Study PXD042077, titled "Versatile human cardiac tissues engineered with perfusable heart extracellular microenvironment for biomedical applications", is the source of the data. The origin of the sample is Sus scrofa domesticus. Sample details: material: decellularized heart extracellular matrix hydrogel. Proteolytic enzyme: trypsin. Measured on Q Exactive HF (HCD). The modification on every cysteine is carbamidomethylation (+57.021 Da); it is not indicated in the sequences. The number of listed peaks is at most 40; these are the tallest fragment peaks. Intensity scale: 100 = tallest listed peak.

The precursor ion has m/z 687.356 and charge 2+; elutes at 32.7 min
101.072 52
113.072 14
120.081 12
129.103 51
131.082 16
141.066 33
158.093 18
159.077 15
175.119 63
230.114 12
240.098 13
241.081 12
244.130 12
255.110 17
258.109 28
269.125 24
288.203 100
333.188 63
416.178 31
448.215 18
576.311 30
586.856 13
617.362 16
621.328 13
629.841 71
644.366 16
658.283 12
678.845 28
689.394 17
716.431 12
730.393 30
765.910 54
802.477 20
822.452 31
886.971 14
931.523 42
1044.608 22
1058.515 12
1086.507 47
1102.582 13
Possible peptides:
1) DREQEVSLEIR: near certain, 99%
Modifications: none | Chemical formula: C56H96N18O22 | Calculated monoisotopic mass: 1372.6947 Da | Explained intensity: 42% | Bonds covered: 6 of 10 | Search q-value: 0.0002 | Protein: Hyaluronan and proteoglycan link protein 3 (HAPLN3, A0A4X1U6R5) | Observed mass: 1372.697 Da
Marked peaks:
101.072 imm Q
158.093 y_1-NH3+
175.119 y_1+
255.110 b_2-NH3+
288.203 y_2+
617.362 y_5+
621.328 y_10-NH3++
629.841 y_10++
658.283 b_5+
678.845 p-NH3++
716.431 y_6+
1058.515 a_9+
1086.507 b_9+
1102.582 y_9+
Likely co-fragmented peptide: GTQEIAGDDKIELIKDGTR (3+), giving b_2+ 159.077, y_3+ 333.188, b_4+ 416.178, y_4+ 448.215, y_5+ 576.311, y_6+ 689.394, y_7+ 802.477, y_8+ 931.523, y_9+ 1044.608